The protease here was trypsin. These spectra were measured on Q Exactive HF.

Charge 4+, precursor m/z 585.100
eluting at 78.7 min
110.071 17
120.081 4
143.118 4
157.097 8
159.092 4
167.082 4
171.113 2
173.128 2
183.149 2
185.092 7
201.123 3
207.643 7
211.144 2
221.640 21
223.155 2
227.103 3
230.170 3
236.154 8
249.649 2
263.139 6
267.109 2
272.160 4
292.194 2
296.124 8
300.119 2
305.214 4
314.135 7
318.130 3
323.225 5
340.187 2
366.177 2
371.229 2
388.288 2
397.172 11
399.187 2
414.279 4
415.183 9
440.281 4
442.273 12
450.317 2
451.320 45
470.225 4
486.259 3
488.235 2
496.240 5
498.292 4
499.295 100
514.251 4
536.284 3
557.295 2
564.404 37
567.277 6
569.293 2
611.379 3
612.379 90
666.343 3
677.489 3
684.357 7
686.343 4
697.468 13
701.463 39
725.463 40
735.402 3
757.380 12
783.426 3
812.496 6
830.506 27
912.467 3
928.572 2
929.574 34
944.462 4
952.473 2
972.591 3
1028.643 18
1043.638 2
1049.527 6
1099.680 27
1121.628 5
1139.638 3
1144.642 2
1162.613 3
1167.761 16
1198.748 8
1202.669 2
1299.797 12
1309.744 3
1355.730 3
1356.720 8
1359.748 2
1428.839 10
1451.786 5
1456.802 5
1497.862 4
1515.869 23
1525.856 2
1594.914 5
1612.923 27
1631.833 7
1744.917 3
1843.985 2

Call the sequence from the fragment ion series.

Precursor (4+) at m/z 585.100: neutral mass 2336.371 Da.

Beginning at water plus a proton (19.018), read the y ions from the C-terminus:
y1 451.320: +432.302 = K(+304.21)
y2 564.404: +113.084 = L/I
y3 701.463: +137.059 = H
y4 830.506: +129.043 = E
y5 929.574: +99.068 = V
y6 1028.643: +99.069 = V
y7 1099.680: +71.037 = A
y8 1198.748: +99.068 = V
y9 1299.797: +101.049 = T
y10 1428.839: +129.042 = E
y11 1515.869: +87.030 = S
y12 1612.923: +97.054 = P
Going from the last y ion to the whole peptide (MH+): 724.46 = an open gap

b ladder (N-terminus first), start = proton (1.007):
b1 442.273: +441.266 = H with the terminal +304.21
b2 499.295: +57.022 = G
b3 612.379: +113.084 = L/I
b4 725.463: +113.084 = L/I
b? 1139.638: +414.175 = an open gap
b? 1309.744: +170.106 = a mass that would fit A + V, or G + L/I

The matched peptide is [TMTpro]-HGLLPSETVAVVEHIK[TMTpro], calculated mass 2336.371 Da. Note that the steps do not separate L from I.

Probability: 0.99
Annotation: b2 499.295 | b3 612.379 | y1 451.320 | b4 725.463 | y3 701.463 | y2 564.404 | y5 929.574 | y7 1099.680 | y12 1612.923 | y4 830.506 | y11 1515.869 | b1 2+ 221.640 | y6 1028.643 | immonium H 110.071 | a4 697.468 | b1 442.273 | y9 1299.797 | y10 1428.839 | int. PSET 415.183 | y8 1198.748 | int. PS-CO 157.097 | int. PSE-H2O 296.124 | int. PS 185.092 | int. PSE 314.135 | y4-H2O 812.496 | b8-H2O 1121.628 | y12-H2O 1594.914 | intact tag 305.214 | int. PS-H2O 167.082 | int. PSETV 514.251 | int. TVA 272.160 | y11-H2O 1497.862 | int. GL-CO 143.118 | a1 414.279 | int. SET 318.130 | b8 1139.638 | int. TV 201.123 | b10 1309.744 | int. GL 171.113 | int. VEH 366.177 | int. SET-H2O 300.119 | int. EH 267.109 | int. LP-CO 183.149 | int. TVAV 371.229 | int. TV-CO 173.128 | int. LP 211.144